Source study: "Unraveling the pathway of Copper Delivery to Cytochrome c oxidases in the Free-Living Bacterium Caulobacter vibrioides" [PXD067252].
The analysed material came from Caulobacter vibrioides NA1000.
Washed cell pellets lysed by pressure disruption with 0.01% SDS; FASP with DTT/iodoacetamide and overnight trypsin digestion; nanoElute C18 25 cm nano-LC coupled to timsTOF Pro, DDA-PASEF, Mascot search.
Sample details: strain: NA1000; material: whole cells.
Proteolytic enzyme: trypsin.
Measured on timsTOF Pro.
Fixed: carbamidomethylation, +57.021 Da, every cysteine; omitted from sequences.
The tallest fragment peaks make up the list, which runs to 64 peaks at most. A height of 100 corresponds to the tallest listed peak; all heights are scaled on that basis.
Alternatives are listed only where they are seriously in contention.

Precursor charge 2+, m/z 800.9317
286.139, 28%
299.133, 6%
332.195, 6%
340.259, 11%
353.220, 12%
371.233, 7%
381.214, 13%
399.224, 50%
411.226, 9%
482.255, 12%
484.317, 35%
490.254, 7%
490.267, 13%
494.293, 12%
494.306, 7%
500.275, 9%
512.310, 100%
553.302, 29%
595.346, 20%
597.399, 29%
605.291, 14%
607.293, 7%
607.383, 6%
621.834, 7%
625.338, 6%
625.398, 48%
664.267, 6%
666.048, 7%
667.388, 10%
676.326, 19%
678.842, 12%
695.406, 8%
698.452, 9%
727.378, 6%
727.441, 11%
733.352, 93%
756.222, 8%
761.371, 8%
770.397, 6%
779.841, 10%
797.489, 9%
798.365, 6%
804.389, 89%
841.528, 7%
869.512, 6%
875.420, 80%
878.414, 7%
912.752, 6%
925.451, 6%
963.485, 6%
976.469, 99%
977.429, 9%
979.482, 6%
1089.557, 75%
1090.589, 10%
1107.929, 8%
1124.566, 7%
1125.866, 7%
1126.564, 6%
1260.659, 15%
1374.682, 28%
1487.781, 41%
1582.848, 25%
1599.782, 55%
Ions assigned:
332.195,y3
490.267,y5
605.291,y6
676.326,y7
733.352,y8
804.389,y9
875.420,y10
976.469,y11
1089.557,y12
1374.682,y15
1487.781,y16
399.224,b4
512.310,b5
625.398,b6
797.489,b8
678.842,y15-18^2
381.214,b4-18
494.293,b5-18
607.383,b6-18
371.233,a4
484.317,a5
597.399,a6
286.139,internal-LN[+0.9840]G
Putative peptide: LLN[+0.9840]GLLTAAGADSAGQK
Assignment confidence: 0.90
Alternatives: none found
Matched intensity: 68% | Backbone bonds with an ion: 12 of 16 | Residues the ladder does not order: N3-G4, S13-A14, G15-K17